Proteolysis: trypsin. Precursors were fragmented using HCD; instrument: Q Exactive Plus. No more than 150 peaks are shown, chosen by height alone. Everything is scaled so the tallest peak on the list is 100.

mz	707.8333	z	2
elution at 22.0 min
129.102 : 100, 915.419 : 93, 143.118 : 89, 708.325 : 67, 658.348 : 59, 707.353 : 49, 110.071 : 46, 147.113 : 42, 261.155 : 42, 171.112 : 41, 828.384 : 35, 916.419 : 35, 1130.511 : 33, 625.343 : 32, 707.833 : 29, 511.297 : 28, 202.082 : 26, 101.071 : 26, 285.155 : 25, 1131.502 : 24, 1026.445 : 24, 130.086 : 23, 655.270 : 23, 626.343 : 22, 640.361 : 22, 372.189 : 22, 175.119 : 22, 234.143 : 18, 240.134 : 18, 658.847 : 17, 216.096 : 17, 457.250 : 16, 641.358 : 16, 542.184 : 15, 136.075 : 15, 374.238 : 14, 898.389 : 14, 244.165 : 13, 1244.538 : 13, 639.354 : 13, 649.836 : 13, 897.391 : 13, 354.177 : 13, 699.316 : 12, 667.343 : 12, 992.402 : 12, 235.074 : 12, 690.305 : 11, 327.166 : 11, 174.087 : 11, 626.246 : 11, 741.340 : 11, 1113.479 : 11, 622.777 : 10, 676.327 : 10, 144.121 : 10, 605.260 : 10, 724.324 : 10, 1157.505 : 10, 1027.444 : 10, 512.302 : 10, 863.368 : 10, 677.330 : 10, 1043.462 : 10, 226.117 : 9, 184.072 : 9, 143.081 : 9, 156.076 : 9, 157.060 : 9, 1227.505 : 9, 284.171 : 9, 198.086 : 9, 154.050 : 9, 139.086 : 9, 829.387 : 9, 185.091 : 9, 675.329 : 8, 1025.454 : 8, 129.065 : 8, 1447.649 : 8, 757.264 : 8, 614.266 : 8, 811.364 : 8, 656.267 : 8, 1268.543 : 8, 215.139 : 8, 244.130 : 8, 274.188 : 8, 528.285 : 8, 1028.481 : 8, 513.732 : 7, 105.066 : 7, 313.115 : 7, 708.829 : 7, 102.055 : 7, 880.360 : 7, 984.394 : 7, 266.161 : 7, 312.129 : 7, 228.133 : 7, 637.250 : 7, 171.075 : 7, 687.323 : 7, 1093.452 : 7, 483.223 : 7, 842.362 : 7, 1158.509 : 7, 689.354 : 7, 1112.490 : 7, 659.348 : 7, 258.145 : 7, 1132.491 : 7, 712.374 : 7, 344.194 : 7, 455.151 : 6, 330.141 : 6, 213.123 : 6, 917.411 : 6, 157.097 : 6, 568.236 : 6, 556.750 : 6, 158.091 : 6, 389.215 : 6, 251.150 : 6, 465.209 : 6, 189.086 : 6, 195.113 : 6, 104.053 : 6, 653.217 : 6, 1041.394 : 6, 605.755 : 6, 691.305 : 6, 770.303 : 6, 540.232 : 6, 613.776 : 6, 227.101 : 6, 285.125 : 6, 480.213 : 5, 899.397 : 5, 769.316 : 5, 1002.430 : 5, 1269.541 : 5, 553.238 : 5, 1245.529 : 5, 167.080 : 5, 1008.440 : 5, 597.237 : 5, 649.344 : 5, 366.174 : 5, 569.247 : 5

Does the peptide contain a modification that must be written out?
No modifications to list.

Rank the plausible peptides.
GLNSQSSDDHLNK
Match probability: 0.99

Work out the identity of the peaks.
immonium Q	101.07
immonium H	110.07
y1-18	129.10
y1-17	130.09
a2	143.12
a2 13C	144.12
y1	147.11
b2	171.11
internal NS-28	174.09
internal NS-18	184.07
internal SQ-18	198.09
internal NS	202.08
internal SQ	216.10
internal LN	228.13
y2-17	244.13
internal HL	251.15
y2	261.16
b3	285.16
internal NSQ-18	312.13
internal NSQ	330.14
a4	344.19
b4-18	354.18
internal DHL	366.17
b4	372.19
y3	374.24
internal SDDH	455.15
b5-17	483.22
y4	511.30
y4 13C	512.30
y9-17(2+)	513.73
y10-18(2+)	556.75
b11-17(2+)	569.25
y11-18(2+)	613.78
y11-17(2+)	614.27
y11(2+)	622.78
p-17(2+)	699.32
p(2+)	707.83
y6-17	724.32
y6	741.34
y7-17	811.36
y7	828.38
y7 13C	829.39
y8-18	897.39
y8-17	898.39
y8-17 13C	899.40
y8	915.42
y8 13C	916.42
y9-18	1025.45
y9-17	1026.45
y9-17 13C	1027.44
y9	1043.46
y10-18	1112.49
y10-17	1113.48
y10	1130.51
y11-17	1227.51
y11	1244.54
b12	1268.54
b12 13C	1269.54

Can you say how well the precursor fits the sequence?
Theory gives m/z 707.8315; the error is then +2.6 ppm.